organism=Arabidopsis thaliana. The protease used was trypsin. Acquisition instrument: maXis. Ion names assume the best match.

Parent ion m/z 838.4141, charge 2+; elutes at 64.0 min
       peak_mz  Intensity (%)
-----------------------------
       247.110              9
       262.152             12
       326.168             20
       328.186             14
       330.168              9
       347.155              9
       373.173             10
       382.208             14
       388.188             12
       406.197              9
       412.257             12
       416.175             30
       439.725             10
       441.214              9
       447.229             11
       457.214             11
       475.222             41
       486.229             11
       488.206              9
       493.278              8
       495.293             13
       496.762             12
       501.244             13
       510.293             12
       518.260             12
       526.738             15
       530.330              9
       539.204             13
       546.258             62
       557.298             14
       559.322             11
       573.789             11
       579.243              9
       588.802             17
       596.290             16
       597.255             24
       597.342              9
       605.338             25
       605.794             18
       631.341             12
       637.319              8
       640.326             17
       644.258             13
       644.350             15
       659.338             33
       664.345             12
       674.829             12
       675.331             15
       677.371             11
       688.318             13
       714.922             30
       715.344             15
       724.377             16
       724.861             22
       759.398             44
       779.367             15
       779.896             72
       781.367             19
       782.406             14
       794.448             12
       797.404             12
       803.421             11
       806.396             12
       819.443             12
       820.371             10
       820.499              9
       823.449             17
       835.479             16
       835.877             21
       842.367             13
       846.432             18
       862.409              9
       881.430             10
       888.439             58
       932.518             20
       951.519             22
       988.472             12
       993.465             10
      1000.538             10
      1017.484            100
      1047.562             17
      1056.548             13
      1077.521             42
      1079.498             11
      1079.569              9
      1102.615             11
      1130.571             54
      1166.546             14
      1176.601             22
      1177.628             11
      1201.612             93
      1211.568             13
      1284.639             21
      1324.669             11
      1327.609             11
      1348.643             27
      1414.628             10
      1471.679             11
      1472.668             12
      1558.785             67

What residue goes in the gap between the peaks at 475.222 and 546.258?
The residue mass of alanine (A) is 71.037, which matches the gap of 71.036.

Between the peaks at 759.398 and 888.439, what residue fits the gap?
Gap of 129.041 observed, consistent with residue mass 129.043 for glutamate (E).

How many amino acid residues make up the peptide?
The peptide has 14 residues.

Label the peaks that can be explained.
[(530.330, "y4"), (759.398, "y6"), (888.439, "y7"), (1017.484, "y8"), (1130.571, "y9"), (1201.612, "y10"), (1348.643, "y11"), (674.829, "y11²⁺"), (328.186, "b3"), (475.222, "b4"), (546.258, "b5"), (659.338, "b6"), (1284.639, "y11-CH4SO"), (715.344, "y12-H2O²⁺"), (457.214, "b4-H2O"), (447.229, "a4"), (675.331, "y11²⁺+i")]

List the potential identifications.
1. DIVM(+15.99)AIEENDEILR (near certain, 99%)